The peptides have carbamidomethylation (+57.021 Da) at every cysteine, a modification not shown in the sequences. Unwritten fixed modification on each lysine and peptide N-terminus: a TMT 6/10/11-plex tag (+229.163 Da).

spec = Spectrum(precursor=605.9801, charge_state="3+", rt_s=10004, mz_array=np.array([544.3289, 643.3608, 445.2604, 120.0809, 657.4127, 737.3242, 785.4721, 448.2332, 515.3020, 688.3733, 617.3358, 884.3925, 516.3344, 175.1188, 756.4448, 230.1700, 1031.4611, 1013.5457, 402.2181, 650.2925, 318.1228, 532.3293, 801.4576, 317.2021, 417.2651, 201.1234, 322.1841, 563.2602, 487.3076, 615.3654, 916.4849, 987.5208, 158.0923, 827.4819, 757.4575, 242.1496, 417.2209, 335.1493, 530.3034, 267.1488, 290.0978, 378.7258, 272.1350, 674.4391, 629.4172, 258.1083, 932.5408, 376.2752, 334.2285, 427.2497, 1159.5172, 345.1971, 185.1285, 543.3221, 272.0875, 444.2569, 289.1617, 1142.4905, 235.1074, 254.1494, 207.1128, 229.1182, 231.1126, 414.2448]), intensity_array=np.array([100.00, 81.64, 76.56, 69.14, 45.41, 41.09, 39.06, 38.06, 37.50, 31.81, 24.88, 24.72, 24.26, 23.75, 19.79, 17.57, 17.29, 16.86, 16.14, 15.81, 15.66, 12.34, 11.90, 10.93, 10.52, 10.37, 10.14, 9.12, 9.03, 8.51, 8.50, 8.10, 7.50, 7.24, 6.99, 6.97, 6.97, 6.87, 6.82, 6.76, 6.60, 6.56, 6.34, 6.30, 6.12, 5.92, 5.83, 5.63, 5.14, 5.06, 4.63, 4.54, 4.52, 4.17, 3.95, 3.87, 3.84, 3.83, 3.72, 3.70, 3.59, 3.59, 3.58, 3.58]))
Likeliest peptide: SQVLQFFSSDICR (prob. 0.99)
Theoretical neutral mass: 1814.9188 Da
Share of listed intensity explained: 62%
Bonds covered: 12 of 12
Protein match: Platelet glycoprotein 4 (CD36, P16671)
Protein positions: 261-273
Species: Homo sapiens
Neutral mass: 1814.918 Da
What each peak is: Imm-F at 120.0809, y1-NH3 at 158.0923, y1 at 175.1188, int. DI-CO at 201.1234, int. FS-CO at 207.1128, int. DI at 229.1182, cleaved tag at 230.1700, int. FS at 235.1074, int. LQ at 242.1496, int. SSD-H2O at 272.0875, int. SSD at 290.0978, b1 at 317.2021, y2-NH3 at 318.1228, y2 at 335.1493, a2 at 417.2651, b2-H2O at 427.2497, b2 at 445.2604, y3 at 448.2332, a3 at 516.3344, b3 at 544.3289, y4 at 563.2602, a4 at 629.4172, y5 at 650.2925, b4 at 657.4127, y6 at 737.3242, b5 at 785.4721, y7 at 884.3925, b6 at 932.5408, y8 at 1031.4611, y9-NH3 at 1142.4905, y9 at 1159.5172
Probably co-isolated: DGLQLAADIASLQNR, charge 3, m/z 605.34; its peaks: y2 at 289.1617, b2 at 402.2181, y3 at 417.2209, b3 at 515.3020, y4 at 530.3034, y5 at 617.3358, b4 at 643.3608, y6 at 688.3733, b5 at 756.4448, y7 at 801.4576, b6 at 827.4819, y8 at 916.4849, y9 at 987.5208, b8 at 1013.5457

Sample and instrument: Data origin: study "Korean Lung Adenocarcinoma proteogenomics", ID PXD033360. The biological source of the sample is Homo sapiens. Sample details: material: lung tissue; clinical group: never-smoker lung adenocarcinoma without EGFR or ALK alteration; extract: tryptic peptides, high-pH reversed-phase fraction, global proteome; fraction: 21. Digestion enzyme: trypsin. These are HCD spectra acquired on Q Exactive.